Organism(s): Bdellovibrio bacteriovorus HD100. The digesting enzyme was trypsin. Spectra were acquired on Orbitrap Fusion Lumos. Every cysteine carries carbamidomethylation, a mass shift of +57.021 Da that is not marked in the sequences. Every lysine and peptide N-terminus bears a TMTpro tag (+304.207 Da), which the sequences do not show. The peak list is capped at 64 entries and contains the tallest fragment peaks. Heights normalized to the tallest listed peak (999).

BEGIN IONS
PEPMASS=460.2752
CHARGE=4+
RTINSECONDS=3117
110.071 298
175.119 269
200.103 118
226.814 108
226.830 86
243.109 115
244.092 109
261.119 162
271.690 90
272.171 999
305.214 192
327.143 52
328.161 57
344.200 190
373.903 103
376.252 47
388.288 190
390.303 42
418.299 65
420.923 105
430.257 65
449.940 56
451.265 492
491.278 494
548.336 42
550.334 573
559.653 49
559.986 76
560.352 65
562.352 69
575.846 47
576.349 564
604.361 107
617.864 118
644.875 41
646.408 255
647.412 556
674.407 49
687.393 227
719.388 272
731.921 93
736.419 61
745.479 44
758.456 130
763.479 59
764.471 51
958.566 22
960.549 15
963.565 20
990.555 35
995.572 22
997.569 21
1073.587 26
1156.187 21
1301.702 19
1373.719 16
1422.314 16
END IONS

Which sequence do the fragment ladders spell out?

With m/z 460.2752 and charge 4+, the precursor has a neutral mass of 1837.072 Da.

y ions: C-terminus first, starting mass water plus a proton (19.018):
y1 175.119: +156.101 = R
y3 451.265: +276.146 = maybe L/I + Y; order not shown
y4 550.334: +99.069 = V
y5 687.393: +137.059 = H
Interval from the last y ion to the full peptide (MH+): 1150.69 = a gap (residues unknown)

b series (read from the N-terminus; start 1.007, a proton):
b1 376.252: +375.245 = A with the terminal +304.21
b2 491.278: +115.026 = D
b3 604.361: +113.083 = L/I
b4 719.388: +115.027 = D

The complement of y 687.393 lies 432.31 from b 719.388: K(+304.21)

These singly charged ions give only part of the sequence: ADLDKHV{276.146}R. I and L are not distinguished.

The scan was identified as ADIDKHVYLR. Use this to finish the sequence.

Gap 276.146 -> YL (276.147)
The whole peptide comes to 1837.071 Da, against 1837.072 measured.

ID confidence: very high
Interpreted peaks:
m/z 175.119: y1
m/z 451.265: y3
m/z 550.334: y4
m/z 687.393: y5
m/z 344.200: y5^2
m/z 560.352: y6^2
m/z 373.903: y6^3
m/z 617.864: y7^2
m/z 674.407: y8^2
m/z 449.940: y8^3
m/z 731.921: y9^2
m/z 376.252: b1
m/z 491.278: b2
m/z 604.361: b3
m/z 719.388: b4
m/z 576.349: b5^2
m/z 644.875: b6^2
m/z 430.257: b6^3
m/z 548.336: internal DK
m/z 110.071: immonium H
m/z 305.214: tag ion